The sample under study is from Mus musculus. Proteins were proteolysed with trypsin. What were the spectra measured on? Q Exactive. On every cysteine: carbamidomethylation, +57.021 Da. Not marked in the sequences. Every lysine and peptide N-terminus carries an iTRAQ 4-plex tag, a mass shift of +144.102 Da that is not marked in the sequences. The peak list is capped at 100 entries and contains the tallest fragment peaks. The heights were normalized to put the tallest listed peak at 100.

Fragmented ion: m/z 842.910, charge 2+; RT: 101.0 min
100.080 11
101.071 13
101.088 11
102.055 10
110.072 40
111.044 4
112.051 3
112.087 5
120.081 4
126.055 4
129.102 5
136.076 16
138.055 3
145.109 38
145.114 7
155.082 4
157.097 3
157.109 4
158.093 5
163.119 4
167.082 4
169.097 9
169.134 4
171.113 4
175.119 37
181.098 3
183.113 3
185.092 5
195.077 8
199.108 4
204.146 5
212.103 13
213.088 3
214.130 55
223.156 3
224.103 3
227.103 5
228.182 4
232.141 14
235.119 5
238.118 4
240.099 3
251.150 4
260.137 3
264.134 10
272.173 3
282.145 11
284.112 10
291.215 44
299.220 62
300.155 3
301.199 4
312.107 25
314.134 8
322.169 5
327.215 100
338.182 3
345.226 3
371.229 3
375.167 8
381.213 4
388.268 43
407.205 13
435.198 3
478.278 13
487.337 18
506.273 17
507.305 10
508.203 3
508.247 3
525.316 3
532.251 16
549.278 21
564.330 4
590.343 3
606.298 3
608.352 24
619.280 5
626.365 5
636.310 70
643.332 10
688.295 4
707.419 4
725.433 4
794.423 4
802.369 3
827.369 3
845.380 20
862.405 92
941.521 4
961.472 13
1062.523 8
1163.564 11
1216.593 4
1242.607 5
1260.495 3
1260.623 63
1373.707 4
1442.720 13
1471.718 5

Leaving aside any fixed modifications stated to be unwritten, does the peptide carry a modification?
Yes, specifically phosphorylation on S1.

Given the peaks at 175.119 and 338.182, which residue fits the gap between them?
The interval measures 163.063 and matches tyrosine (Y), residue mass 163.063.

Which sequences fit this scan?
S(+79.97)LPTTVPESPNYR
Chance of being right: 99%
Not ruled out: none in contention

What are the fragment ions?
imm E (102.055), imm R-NH3 (112.087), imm Y (136.076), intact tag (145.109), internal SP-CO (157.097), y1-H2O (157.109), y1-NH3 (158.093), internal SP-H2O (167.082), internal PT-CO (171.113), y1 (175.119), internal PT-H2O (181.098), internal SP (185.092), internal PT (199.108), internal PN (212.103), internal PE (227.103), internal PTT-H2O (282.145), a1 (284.112), internal PTT (300.155), b1 (312.107), internal PES (314.134), b2-H3PO4 (327.215), y2 (338.182), internal PNY (375.167), y3-NH3 (435.198), b4-H3PO4 (525.316), y4-NH3 (532.251), y4 (549.278), y5-NH3 (619.280), b5-H3PO4 (626.365), y5 (636.310), internal PESPNY (688.295), b6-H3PO4 (725.433), y7-NH3 (845.380), y7 (862.405), y8 (961.472), y9 (1062.523), y10 (1163.564), y11-H2O (1242.607), y11 (1260.623), y12 (1373.707)

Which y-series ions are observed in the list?
y1, y2, y4, y5, y7, y8, y9, y10, y11 and y12.

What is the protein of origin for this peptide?
La-related protein 1 (Larp1, Q6ZQ58), residues 743 to 755.

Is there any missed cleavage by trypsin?
Zero missed sites.